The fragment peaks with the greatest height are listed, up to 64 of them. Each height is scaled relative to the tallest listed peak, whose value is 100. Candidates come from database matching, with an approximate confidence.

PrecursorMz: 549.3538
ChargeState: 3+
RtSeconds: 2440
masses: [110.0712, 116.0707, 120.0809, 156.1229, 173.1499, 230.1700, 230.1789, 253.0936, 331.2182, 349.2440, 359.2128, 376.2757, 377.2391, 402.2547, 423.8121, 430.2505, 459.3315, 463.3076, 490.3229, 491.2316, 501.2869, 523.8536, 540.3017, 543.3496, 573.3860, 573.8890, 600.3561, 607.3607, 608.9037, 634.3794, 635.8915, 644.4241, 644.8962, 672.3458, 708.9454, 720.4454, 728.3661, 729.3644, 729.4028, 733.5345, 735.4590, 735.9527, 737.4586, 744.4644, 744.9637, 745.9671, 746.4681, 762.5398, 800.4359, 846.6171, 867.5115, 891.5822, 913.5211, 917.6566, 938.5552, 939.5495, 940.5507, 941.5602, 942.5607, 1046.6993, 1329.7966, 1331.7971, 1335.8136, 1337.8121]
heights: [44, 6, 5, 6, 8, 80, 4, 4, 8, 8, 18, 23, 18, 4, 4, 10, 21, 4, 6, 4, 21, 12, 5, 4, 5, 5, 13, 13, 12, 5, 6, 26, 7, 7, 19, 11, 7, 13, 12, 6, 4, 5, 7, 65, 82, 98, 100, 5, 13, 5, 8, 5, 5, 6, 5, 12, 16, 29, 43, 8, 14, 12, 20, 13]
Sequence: (+229.16)-EAAVEALK(+229.16)K(+229.16)
Conf.: 0.99
Molecular formula: C66[13C]12H135N14[15N]3O20; Mass error: +0.8 ppm; Explained intensity: 30%; Bonds covered: 8 of 8; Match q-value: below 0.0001; From protein: NAD(P)H dehydrogenase [quinone] 1 (Nqo1, Q64669); Species: Mus musculus; Order not shown by the fragments: none
Peaks accounted for:
- y1+ +K(+229.16), 376.2757
- y2+ +K(+229.16), 733.5345
- y3+ +L, 846.6171
- y3++, 423.8121
- y4+ +A, 917.6566
- y4++, 459.3315
- y5+ +E, 1046.6993
- y5++, 523.8536
- y6++ +V, 573.3860
- y7++ +A, 608.9037
- y8++ +A, 644.4241
- b1+ +(+229.16)-E, 359.2128
- b2+ +A, 430.2505
- b3+ +A, 501.2869
- b4+ +V, 600.3561
- b5+ +E, 729.4028
- b6+ +A, 800.4359
- b7+ +L, 913.5211
- b8++ +K(+229.16), 635.8915
- a1+, 331.2182
- a2+, 402.2547
- p-H2O+++, 543.3496
- whole tag, 230.1700
- y6++ M+1, 573.8890

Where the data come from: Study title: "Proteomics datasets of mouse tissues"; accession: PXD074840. The sample was obtained from Mus musculus. Digested with trypsin. Fragment spectra were generated by HCD and measured on Orbitrap Exploris 240.